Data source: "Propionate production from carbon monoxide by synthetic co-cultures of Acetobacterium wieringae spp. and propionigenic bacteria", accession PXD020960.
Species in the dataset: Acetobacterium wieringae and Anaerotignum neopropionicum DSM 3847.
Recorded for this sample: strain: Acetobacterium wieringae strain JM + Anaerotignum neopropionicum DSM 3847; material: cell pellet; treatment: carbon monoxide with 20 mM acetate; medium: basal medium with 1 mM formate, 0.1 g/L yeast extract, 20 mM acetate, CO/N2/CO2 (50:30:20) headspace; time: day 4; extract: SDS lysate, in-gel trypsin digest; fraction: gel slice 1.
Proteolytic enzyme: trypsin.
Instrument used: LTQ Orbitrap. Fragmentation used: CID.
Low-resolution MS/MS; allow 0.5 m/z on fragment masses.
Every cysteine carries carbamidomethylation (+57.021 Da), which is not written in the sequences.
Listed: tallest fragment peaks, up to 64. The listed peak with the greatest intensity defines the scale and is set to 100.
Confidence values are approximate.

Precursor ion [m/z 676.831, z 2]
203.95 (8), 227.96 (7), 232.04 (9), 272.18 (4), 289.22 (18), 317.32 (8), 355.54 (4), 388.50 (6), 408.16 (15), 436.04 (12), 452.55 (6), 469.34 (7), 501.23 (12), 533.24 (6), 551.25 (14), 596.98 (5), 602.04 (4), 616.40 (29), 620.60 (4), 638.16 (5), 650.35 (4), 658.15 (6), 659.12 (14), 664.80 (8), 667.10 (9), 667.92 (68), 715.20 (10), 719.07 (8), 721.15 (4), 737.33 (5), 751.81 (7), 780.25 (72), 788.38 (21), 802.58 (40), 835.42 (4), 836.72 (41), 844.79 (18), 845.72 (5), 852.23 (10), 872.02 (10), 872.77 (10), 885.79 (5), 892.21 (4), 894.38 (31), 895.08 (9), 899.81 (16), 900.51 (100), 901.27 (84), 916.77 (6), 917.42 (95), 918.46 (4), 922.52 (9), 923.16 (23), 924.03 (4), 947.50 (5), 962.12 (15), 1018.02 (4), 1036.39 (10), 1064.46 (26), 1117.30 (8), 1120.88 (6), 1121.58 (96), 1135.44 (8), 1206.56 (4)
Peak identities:
1121.58  y11
917.42  y9
667.92  prec-H2O²⁺
802.58  y8
616.40  y6
1064.46  y10
289.22  b3
408.16  a4
551.25  b5
436.04  b4
501.23  y5
715.20  y7
852.23  b8
1036.39  b10
232.04  b2
317.32  y3
1135.44  b11
203.95  a2
533.24  b5-H2O
638.16  b6
947.50  b9-H2O
596.98  y12²⁺
737.33  b7
1206.56  b12
918.46  y9 M+1
Best hit: CAGFDSVDLAVAK
Estimated confidence: 0.99
Lower-ranked matches: none found
PTMs: only the fixed ones
Molecular formula: C58H93N15O20S
Intensity explained: 46%
Bonds covered: 11 of 12
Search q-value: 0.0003
Taxon: Anaerotignum neopropionicum
Measured neutral mass: 1351.647 Da
Stretches of unproven order: L9-A10